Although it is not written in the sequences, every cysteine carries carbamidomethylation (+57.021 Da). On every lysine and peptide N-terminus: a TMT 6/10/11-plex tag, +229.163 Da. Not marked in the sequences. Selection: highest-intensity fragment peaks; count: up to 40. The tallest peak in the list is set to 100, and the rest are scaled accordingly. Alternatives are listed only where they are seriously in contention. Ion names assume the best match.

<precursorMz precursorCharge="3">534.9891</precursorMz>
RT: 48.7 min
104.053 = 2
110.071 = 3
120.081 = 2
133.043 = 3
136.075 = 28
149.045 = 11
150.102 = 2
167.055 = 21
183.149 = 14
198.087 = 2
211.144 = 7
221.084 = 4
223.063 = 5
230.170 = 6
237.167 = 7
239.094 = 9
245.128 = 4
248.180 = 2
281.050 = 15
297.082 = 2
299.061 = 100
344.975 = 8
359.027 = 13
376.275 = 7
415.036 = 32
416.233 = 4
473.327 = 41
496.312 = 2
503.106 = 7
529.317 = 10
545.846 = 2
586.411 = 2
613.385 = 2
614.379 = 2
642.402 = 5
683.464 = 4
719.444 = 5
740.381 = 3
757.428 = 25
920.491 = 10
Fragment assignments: 376.275 -> y1 +K | 473.327 -> y2 +P | 237.167 -> y2^2 | 586.411 -> y3 +L | 683.464 -> y4 +P | 416.233 -> b2 +AD | 529.317 -> b3 +L | 642.402 -> b4 +L | 757.428 -> b5 +D | 920.491 -> b6 +Y | 136.075 -> Y immonium | 230.170 -> intact tag
Rank 1: ADLLDYPLPK, confident, 99%
Formula: C70[13C]8H125N13[15N]2O20 | Calculated mass: 1601.9434 Da | Share of listed intensity explained: 34% | Backbone bonds with an ion: 8 of 9 | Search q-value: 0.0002 | Organism: Oceanidesulfovibrio marinus | Precursor neutral mass: 1601.945 Da

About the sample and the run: Organism(s): Oceanidesulfovibrio marinus. The sample: run type: fraction series; strain: CS1; material: cells. The digestion used trypsin. The mass spectrometer used was Q Exactive Plus, with HCD as the fragmentation method.